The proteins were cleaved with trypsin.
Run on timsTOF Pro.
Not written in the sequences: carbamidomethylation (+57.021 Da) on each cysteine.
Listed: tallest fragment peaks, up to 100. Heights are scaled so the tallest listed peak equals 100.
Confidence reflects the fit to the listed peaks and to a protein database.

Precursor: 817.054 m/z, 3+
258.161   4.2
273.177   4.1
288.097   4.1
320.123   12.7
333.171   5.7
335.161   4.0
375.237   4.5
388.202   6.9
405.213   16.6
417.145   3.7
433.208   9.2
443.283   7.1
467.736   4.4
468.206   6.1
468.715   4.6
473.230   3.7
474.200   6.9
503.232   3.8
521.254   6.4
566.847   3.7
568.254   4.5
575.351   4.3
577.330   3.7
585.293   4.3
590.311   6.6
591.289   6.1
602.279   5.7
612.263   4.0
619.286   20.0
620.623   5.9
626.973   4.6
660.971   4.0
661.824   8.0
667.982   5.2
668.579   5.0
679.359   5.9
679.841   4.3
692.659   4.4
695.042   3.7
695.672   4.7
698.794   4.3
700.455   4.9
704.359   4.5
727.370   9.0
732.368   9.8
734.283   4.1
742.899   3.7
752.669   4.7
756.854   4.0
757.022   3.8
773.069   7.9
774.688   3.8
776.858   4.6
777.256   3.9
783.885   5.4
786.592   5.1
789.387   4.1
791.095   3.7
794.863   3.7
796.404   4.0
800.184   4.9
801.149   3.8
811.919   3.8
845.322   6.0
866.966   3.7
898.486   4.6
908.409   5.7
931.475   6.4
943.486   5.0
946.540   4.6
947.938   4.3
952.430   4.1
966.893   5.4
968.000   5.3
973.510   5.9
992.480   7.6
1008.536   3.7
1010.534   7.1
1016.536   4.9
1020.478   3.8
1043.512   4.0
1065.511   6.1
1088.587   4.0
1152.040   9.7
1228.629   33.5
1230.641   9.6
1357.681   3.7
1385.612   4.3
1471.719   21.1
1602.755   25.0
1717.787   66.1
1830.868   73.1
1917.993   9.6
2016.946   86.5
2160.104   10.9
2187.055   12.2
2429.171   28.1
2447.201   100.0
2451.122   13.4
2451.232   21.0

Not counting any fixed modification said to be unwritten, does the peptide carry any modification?
No modification to report.

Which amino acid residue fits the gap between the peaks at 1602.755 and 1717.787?
The observed gap, 115.032, agrees with the residue mass of aspartate (D), 115.027.

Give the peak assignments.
{"y3 +GEK": 333.171, "y6 +GTV": 590.311, "y7 +H": 727.370, "y9 +FV": 973.510, "y12 +PAS": 1228.629, "y13 +E": 1357.681, "y14 +N": 1471.719, "y15 +M": 1602.755, "y16 +D": 1717.787, "y17 +I": 1830.868, "y18 +W": 2016.946, "y19²⁺ +L": 1065.511, "y20 +G": 2187.055, "b3 +FDG": 320.123, "b4 +L": 433.208, "b5 +W": 619.286, "b6 +I": 732.368, "b21²⁺": 1152.040, "y8-NH3²⁺": 405.213, "y10-NH3": 1043.512, "a5": 591.289, "internal-IDMN": 474.200}

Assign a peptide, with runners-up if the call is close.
{"FDGLWIDMNEPASFVHGTVGEK": "very strong"}

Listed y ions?
y3, y6, y7, y9, y12, y13, y14, y15, y16, y17, y18, y19 and y20.

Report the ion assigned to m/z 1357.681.
The peak at m/z 1357.681 belongs to y13, i.e. the last 13 residues (EPASFVHGTVGEK), charge 1+.

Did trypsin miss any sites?
Missed sites: 0.

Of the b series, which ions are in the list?
b3, b4, b5, b6 and b21.